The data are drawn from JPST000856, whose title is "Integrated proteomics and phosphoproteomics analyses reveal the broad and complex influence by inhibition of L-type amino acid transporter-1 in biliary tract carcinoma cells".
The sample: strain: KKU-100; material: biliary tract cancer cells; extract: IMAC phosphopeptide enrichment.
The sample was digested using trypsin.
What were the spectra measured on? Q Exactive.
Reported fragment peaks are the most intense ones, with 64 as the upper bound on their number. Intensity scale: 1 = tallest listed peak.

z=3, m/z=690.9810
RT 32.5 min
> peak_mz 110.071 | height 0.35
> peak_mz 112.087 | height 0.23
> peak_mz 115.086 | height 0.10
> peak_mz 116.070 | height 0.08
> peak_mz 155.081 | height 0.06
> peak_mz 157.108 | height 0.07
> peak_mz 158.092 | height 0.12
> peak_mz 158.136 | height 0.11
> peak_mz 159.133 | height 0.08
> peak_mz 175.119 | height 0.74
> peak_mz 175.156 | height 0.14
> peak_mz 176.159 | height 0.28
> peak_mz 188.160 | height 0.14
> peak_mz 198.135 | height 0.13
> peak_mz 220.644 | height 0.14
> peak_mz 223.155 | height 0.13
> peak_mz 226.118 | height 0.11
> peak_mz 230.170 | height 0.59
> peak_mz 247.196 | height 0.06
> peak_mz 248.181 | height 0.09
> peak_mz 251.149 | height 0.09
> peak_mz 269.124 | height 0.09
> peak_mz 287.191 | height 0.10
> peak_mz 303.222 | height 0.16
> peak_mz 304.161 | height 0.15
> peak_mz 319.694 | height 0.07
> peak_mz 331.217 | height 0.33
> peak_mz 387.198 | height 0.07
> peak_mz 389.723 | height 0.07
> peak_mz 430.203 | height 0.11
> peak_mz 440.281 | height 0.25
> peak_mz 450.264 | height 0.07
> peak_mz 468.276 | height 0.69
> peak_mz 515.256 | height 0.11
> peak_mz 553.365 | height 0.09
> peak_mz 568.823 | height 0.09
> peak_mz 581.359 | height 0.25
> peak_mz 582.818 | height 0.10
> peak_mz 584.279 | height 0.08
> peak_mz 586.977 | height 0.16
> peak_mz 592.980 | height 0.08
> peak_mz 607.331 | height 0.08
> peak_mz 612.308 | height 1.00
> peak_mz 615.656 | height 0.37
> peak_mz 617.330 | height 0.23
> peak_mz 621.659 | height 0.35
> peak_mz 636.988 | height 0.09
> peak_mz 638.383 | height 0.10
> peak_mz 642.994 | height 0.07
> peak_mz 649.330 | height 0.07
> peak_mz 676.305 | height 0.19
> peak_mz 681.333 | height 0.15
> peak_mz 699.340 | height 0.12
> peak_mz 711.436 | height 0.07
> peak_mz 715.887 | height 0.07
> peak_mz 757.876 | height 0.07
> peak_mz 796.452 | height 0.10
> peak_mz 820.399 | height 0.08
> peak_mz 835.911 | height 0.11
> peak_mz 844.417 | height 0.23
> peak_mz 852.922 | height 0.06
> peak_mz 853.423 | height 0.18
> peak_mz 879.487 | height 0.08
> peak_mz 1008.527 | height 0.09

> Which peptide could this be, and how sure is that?
[+229.1629]-THLGTGM[+15.9949]ERS[+79.9663]PGAM[+15.9949]ER
Reliability: 0.85
Could also be: [+229.1629]-THLGT[+79.9663]GM[+15.9949]ERSPGAM[+15.9949]ER (0.15)
The doubt is over which residue is modified.

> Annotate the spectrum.
612.31 (y6-CH4SO) | 175.12 (y1) | 468.28 (b2) | 230.17 (tag ion) | 110.07 (immonium H) | 331.22 (b1) | 440.28 (a2) | 581.36 (b3) | 112.09 (immonium R-NH3) | 676.31 (y6) | 303.22 (a1) | 304.16 (y2) | 158.09 (y1-NH3) | 226.12 (int(PGA)) | 515.26 (y5-CH4SO) | 638.38 (b4) | 796.45 (b6) | 553.37 (a3) | 1008.53 (b8-CH4SO) | 879.49 (b7-CH4SO) | 319.69 (b4++) | 389.72 (b6-H2O++) | 450.26 (b2-H2O) | 157.11 (y1-H2O) | 387.20 (y3-CH4SO) | 649.33 (b10-H3PO4++)

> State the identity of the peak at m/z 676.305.
mz=676.305; ion=y6; description=the last 6 residues (PGAMER), charge 1+

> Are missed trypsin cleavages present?
Uncut after R9; total 1.